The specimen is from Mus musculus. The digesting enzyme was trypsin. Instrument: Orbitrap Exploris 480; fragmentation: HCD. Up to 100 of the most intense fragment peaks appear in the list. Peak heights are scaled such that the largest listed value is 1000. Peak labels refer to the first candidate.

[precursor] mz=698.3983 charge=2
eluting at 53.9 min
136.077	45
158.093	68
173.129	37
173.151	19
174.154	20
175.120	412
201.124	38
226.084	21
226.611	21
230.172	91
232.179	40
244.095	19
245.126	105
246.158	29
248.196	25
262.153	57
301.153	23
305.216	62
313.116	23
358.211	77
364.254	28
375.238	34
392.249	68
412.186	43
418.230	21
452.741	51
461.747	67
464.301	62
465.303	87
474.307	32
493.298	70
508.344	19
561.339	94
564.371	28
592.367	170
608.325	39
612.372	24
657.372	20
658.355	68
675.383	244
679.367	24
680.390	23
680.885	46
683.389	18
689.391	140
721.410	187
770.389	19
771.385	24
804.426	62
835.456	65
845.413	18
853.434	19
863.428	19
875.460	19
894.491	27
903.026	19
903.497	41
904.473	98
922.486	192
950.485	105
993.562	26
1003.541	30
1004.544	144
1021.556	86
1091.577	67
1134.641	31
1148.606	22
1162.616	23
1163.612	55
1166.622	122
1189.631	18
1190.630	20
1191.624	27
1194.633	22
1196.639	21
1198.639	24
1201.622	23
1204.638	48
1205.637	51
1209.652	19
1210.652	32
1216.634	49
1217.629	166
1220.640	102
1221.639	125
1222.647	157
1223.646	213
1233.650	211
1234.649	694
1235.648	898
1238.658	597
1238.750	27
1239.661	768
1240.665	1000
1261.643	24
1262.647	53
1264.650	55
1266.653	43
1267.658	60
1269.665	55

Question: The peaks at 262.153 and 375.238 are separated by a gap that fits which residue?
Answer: The gap comes to 113.085. The residue that fits is leucine or isoleucine (L/I), residue mass 113.084.

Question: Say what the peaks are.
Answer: 175.12 (y1) | 262.15 (y2) | 375.24 (y3) | 474.31 (y4) | 561.34 (y5) | 675.38 (y6) | 804.43 (y7) | 903.50 (y8) | 1004.54 (y9) | 392.25 (b1) | 493.30 (b2) | 592.37 (b3) | 721.41 (b4) | 835.46 (b5) | 922.49 (b6) | 1021.56 (b7) | 1134.64 (b8) | 158.09 (y1-NH3) | 245.13 (y2-NH3) | 358.21 (y3-NH3) | 657.37 (y6-H2O) | 658.36 (y6-NH3) | 904.47 (b6-H2O) | 1003.54 (b7-H2O) | 1204.64 (b9-NH3) | 364.25 (a1) | 465.30 (a2) | 564.37 (a3) | 894.49 (a6) | 993.56 (a7) | 689.39 (p-H2O^2) | 301.15 (internal NSV) | 305.22 (intact tag) | 1205.64 (b9-NH3 13C)

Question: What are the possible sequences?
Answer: [+304.2071]-STVENSVLSR
Match confidence: 99%
Alternative assignments: -